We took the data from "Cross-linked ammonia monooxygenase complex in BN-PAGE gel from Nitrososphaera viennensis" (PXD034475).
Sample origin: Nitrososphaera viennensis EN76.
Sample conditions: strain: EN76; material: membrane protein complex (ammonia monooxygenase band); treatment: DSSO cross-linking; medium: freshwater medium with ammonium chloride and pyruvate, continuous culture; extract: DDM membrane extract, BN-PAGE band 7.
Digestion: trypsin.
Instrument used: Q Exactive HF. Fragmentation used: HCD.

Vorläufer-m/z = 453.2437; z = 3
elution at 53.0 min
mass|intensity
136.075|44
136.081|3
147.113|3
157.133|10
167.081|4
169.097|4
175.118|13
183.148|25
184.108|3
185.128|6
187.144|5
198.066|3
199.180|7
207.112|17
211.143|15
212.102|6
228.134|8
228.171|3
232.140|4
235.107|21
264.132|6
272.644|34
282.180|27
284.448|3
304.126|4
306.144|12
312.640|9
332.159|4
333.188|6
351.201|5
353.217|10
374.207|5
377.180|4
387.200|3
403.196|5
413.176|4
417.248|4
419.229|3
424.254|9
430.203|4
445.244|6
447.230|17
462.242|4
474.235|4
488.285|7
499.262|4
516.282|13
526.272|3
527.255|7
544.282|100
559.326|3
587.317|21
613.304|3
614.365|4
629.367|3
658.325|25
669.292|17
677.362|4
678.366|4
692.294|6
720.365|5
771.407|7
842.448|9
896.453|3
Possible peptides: {"YAAPIALNPNTGR": "99%"}
Formula: C60H96N18O18
Mass error: -4.2 ppm
Intensity explained: 77%
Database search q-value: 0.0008
Protein: YncE family protein (NVIE_005990, A0A060HGV4)
Residues: 146-158
Measured neutral mass: 1356.709 Da
Order taken from the database: Y1-A2
Peak identities: 544.282 -> y5 | 136.075 -> immonium Y | 272.644 -> y5 2+ | 282.180 -> int API | 183.148 -> int PI-CO | 658.325 -> y6 | 587.317 -> b6 | 235.107 -> b2 | 207.112 -> a2 | 447.230 -> y4 | 211.143 -> int PI | 175.118 -> y1 | 516.282 -> b5 | 306.144 -> b3 | 353.217 -> int AAPI | 157.133 -> int IA-CO | 842.448 -> y8 | 228.134 -> int LN | 527.255 -> y5-NH3 | 488.285 -> a5 | 771.407 -> y7 | 264.132 -> y5-NH3 2+ | 212.102 -> int NP | 185.128 -> int IA | 333.188 -> y3 | 403.196 -> b4 | 169.097 -> int AP | 430.203 -> y4-NH3 | 232.140 -> y2 | 184.108 -> int NP-CO | 559.326 -> a6 | 526.272 -> y5-H2O